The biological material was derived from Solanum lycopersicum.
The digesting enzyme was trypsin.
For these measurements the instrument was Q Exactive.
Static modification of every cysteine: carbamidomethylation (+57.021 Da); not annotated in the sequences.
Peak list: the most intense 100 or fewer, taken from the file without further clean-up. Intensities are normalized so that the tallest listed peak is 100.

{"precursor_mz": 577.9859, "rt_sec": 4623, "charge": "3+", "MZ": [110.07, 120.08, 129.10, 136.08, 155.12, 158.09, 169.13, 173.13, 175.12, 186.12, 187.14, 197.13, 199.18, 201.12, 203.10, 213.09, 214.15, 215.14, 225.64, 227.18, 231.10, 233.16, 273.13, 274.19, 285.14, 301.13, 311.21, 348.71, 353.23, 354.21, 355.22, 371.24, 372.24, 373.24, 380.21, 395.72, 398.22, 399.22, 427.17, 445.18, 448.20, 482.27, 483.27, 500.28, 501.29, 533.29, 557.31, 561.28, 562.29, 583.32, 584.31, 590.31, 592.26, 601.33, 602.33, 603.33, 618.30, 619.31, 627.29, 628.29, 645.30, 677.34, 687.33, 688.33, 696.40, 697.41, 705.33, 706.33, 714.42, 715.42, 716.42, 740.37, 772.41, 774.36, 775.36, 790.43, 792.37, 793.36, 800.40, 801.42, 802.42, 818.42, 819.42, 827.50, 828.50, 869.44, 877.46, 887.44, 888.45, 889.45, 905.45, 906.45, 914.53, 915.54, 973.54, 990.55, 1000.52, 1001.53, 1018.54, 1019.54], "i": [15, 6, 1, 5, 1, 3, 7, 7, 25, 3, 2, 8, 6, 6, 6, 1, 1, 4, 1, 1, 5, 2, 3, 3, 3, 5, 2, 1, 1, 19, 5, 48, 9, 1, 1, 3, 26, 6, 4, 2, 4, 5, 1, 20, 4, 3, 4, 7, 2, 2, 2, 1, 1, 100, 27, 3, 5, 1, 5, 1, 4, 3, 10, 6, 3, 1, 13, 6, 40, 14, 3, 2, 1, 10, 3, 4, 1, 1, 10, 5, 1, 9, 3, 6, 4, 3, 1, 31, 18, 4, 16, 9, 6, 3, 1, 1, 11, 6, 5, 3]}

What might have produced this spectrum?
IFHYGSISLITEPVR (99%)

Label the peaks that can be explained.
imm. H (110.07), imm. F (120.08), imm. Y (136.08), y1-17 (158.09), int(PV-28) (169.13), int(SI-28) (173.13), y1 (175.12), y3^2 (186.12), int(IT-28) (187.14), int(PV) (197.13), int(LI-28) (199.18), int(SI) (201.12), int(TE-28) (203.10), int(TE-18) (213.09), int(IT) (215.14), int(LI) (227.18), int(TE) (231.10), a2 (233.16), int(HY-28) (273.13), y2 (274.19), int(FH) (285.14), int(HY) (301.13), y6-18^2 (348.71), y3-18 (353.23), y3-17 (354.21), y3-17+i (355.22), y3 (371.24), y3+i (372.24), y3+2i (373.24), b3-18 (380.21), b3 (398.22), b3+i (399.22), int(HYGS) (445.18), int(FHY) (448.20), y4-18 (482.27), y4 (500.28), y4+i (501.29), a4 (533.29), b10-18^2 (557.31), b4 (561.28), b4+i (562.29), y5-18 (583.32), y5 (601.33), y5+i (602.33), y5+2i (603.33), b5 (618.30), b5+i (619.31), a6 (677.34), b6-18 (687.33), b6-18+i (688.33), y6-18 (696.40), y6-18+i (697.41), b6 (705.33), b6+i (706.33), y6 (714.42), y6+i (715.42), y6+2i (716.42), a7 (790.43), b7-18 (800.40), y14-17^2 (801.42), b7 (818.42), b7+i (819.42), y7 (827.50), y7+i (828.50), b8-18 (887.44), b8-18+i (888.45), b8-18+2i (889.45), b8 (905.45), b8+i (906.45), y8 (914.53), b9-18 (1000.52), b9-18+i (1001.53), b9 (1018.54), b9+i (1019.54)

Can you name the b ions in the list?
b3, b4, b5, b6, b7, b8 and b9.

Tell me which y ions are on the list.
y1, y2, y3, y4, y5, y6, y7 and y8.

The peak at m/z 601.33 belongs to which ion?
The ion at m/z 601.33 is y5, corresponding to the last 5 residues (TEPVR), charge 1+.